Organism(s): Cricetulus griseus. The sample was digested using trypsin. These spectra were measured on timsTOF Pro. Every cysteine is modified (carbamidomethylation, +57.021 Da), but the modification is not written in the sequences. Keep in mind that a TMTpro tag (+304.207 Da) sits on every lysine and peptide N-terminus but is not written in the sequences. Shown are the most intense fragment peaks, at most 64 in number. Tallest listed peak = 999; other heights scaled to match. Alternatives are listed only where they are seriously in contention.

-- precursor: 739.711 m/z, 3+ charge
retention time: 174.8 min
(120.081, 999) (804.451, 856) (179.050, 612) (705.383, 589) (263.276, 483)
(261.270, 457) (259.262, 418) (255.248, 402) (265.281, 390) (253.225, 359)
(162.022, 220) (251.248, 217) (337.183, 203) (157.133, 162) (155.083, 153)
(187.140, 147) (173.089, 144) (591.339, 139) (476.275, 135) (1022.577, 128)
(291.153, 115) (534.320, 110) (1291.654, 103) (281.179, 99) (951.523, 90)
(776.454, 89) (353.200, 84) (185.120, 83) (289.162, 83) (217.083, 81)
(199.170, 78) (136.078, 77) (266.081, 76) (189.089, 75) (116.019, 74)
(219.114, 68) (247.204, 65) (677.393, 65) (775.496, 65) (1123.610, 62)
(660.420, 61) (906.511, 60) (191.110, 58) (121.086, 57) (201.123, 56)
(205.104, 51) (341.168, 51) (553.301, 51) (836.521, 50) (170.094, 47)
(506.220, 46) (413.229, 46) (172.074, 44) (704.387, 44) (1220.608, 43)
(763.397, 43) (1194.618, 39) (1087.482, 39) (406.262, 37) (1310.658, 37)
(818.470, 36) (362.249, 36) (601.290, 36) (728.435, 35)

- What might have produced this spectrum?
  TQGNVFATDAILATLMSC, secure

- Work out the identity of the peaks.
  120.081 (imm. F), 804.451 (b5), 179.050 (y1), 705.383 (b4), 591.339 (b3), 1022.577 (b7), 534.320 (b2), 1291.654 (b10-H2O), 951.523 (b6), 776.454 (a5), 266.081 (y2), 677.393 (a4), 1123.610 (b8), 121.086 (imm. F iso1), 1220.608 (b9-H2O), 406.262 (b1)

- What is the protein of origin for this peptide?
  Eukaryotic translation initiation factor 3 subunit D (Eif3d, A0A061IEG5), residues 241 to 258.